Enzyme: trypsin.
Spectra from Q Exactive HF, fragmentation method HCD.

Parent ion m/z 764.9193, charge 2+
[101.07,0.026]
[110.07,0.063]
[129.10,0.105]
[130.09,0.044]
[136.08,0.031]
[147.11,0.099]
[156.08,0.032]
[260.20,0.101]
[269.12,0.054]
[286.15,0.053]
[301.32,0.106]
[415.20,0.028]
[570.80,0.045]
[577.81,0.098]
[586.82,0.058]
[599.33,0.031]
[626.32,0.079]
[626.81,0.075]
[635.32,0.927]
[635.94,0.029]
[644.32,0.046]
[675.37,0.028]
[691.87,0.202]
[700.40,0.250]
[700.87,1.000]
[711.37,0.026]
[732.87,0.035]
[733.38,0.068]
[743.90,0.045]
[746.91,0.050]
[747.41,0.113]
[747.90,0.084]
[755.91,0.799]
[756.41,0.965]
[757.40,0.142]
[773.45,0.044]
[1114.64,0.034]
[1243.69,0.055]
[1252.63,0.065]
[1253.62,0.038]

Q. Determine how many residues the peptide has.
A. The peptide is 12 residues long.

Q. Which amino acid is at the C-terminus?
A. The residue is lysine (K).

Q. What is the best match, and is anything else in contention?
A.
  ERELVERLEDLK, probability 99%

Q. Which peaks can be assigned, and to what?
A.
* 756.41 = prec-NH3^2+
* 635.32 = b10^2+
* 755.91 = prec-H2O^2+
* 700.40 = y11^2+
* 691.87 = b11^2+
* 129.10 = y1-H2O
* 260.20 = y2
* 147.11 = y1
* 577.81 = b9^2+
* 626.32 = b10-H2O^2+
* 626.81 = b10-NH3^2+
* 1243.69 = y10
* 269.12 = b2-NH3
* 286.15 = b2
* 130.09 = y1-NH3
* 773.45 = y6
* 1114.64 = y9
* 415.20 = b3